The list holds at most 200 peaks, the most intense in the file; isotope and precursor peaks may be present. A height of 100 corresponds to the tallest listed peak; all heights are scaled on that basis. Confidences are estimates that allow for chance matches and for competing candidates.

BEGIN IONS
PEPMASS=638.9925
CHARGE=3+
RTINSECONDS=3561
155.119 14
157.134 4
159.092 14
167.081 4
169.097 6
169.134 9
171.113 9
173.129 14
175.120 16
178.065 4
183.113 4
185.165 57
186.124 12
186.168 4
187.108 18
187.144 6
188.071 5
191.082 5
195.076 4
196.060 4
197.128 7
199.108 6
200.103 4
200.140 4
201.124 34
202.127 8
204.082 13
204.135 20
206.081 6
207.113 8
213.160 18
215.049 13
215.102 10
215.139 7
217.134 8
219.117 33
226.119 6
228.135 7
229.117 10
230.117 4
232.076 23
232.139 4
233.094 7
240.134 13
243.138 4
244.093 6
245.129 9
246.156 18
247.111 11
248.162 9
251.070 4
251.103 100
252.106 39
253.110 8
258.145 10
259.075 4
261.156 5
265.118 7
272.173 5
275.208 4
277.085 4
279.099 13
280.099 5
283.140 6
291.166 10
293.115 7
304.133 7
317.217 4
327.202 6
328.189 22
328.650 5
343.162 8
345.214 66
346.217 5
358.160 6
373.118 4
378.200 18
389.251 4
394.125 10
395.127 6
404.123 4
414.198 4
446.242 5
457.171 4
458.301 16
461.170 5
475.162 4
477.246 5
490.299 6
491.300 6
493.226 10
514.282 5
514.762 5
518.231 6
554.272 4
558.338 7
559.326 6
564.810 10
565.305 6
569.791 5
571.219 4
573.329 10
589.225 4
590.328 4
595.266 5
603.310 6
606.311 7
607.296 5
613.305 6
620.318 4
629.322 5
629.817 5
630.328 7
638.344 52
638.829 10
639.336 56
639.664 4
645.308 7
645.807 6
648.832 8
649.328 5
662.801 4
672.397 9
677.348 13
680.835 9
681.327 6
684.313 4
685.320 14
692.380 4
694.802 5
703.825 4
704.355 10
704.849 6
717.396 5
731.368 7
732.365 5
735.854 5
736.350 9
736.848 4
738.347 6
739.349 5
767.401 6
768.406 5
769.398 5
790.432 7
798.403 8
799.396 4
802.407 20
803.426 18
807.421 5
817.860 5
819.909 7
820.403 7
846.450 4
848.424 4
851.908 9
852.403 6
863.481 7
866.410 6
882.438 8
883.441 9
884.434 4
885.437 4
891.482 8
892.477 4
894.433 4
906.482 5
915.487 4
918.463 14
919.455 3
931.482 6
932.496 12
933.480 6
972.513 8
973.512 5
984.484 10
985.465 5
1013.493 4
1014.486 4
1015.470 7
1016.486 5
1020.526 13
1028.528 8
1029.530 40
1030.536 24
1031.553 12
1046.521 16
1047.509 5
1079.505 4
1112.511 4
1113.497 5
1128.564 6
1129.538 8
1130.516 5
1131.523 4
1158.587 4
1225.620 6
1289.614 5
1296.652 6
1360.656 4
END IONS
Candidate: IVDVQAGGM[Oxidation]HTIALDSSGK - confident
Elemental formula: C80H135N23O29S | Calculated monoisotopic mass: 1913.9517 Da | Explained intensity: 17% | Backbone bonds with an ion: 12 of 18 | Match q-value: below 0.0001 | Precursor neutral mass: 1913.956 Da
Fragment matches:
- a(2), 185.17
- y(2)-H2O, 186.12
- a(2) M+1, 186.17
- y(2)-NH3, 187.11
- y(2), 204.14
- b(2), 213.16
- y(3), 291.17
- b(3), 328.19
- y(4), 378.20
- y(9)++, 446.24
- y(5), 493.23
- b(11)-H2O++, 554.27
- y(6), 606.31
- y(13)++, 645.31
- y(13)++ M+1, 645.81
- y(14)-CH4SO++, 648.83
- y(7), 677.35
- y(14)++, 680.84
- y(15)-H2O++, 735.85
- y(15)-NH3++, 736.35
- y(15)-NH3++ M+1, 736.85
- y(8), 790.43
- y(17)-CH4SO++, 819.91
- y(17)++, 851.91
- y(17)++ M+1, 852.40
- y(9), 891.48
- y(13)-CH4SO, 1225.62
- y(13), 1289.61
- y(14)-CH4SO, 1296.65
- y(14), 1360.66

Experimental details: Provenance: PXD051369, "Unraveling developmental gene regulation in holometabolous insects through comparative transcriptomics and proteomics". This sample is of Bombyx mori origin. Proteins were proteolysed with trypsin. Setup: Orbitrap Exploris 480, HCD.